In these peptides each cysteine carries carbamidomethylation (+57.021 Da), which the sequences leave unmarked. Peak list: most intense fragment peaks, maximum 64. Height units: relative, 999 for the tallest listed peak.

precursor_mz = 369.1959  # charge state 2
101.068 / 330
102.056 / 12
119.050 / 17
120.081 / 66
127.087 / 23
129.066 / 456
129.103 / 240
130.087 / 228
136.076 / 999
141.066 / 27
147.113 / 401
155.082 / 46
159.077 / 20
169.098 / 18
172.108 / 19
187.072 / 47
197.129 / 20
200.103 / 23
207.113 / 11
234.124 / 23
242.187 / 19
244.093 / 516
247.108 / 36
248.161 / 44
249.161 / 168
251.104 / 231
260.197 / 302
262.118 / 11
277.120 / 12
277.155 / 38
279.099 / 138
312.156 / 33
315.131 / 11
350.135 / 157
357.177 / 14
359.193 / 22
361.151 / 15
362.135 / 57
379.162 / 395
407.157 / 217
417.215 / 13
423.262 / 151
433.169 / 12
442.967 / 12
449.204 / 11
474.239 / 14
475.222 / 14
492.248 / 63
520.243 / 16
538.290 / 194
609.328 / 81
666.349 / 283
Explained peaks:
imm Y	136.076
int(GAD)	244.093
b2	129.066
y1	147.113
y2	260.197
y6	666.349
y1-18	129.103
int(DY-28)	251.104
y1-17	130.087
int(GADY)	407.157
y4	538.290
int(YI-28)	249.161
int(ADY)	350.135
y3	423.262
int(DY)	279.099
y5	609.328
int(AD)	187.072
int(YI)	277.155
b3	200.103
int(AD-28)	159.077
a3	172.108
y2-18	242.187
b4	315.131
Rank 1: AGADYIK
Reliability: near certain, 99%
Mods: none
Theoretical neutral mass: 736.3756 Da
Intensity explained: 78%

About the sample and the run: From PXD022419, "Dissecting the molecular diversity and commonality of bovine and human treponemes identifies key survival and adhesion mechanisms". Recorded for this sample: material: cell pellet. Enzyme used for proteolysis: trypsin. The experiment used Q Exactive as its mass spectrometer.